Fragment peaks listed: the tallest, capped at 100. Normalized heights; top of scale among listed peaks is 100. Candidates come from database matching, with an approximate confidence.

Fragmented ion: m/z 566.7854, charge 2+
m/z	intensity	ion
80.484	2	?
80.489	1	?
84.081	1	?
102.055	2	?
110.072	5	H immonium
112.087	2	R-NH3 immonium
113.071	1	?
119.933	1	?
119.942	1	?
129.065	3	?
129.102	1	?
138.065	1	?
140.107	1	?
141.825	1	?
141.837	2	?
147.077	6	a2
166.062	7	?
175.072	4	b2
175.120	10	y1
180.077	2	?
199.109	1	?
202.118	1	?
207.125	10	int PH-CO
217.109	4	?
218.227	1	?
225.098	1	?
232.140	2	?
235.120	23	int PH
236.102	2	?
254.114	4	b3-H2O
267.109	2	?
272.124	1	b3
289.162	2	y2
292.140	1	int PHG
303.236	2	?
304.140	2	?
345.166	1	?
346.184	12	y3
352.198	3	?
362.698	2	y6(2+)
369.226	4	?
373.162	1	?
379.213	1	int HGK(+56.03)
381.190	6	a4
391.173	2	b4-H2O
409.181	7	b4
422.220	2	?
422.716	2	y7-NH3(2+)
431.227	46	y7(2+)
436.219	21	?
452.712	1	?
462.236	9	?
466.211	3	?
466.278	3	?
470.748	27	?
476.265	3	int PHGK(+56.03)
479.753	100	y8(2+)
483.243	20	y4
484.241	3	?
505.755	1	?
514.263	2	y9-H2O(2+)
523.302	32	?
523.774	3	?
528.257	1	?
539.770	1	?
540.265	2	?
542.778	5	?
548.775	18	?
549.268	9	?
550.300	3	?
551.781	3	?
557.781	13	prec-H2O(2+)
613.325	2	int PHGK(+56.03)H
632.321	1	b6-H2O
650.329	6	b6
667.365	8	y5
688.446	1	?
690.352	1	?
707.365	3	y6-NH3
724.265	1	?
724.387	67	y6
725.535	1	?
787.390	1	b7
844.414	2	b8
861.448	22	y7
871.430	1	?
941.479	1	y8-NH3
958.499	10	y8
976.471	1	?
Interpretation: SSPHGK(+56.03)HGNR - 90%
PTMs: propionylation on K6
Elemental formula: C46H73N19O15
Calculated monoisotopic mass: 1131.5534 Da
Mass error: +2.6 ppm
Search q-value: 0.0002
From protein: Crk-like protein (CRKL, P46109)
Species: Homo sapiens
Neutral mass: 1131.556 Da

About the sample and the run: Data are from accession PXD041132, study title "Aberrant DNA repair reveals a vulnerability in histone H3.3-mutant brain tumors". Origin (species): Homo sapiens. Experimental condition: strain: U2OS; material: cells (histone gel bands from total extract). Protease: trypsin. Instrument: Q Exactive HF (fragmentation by HCD).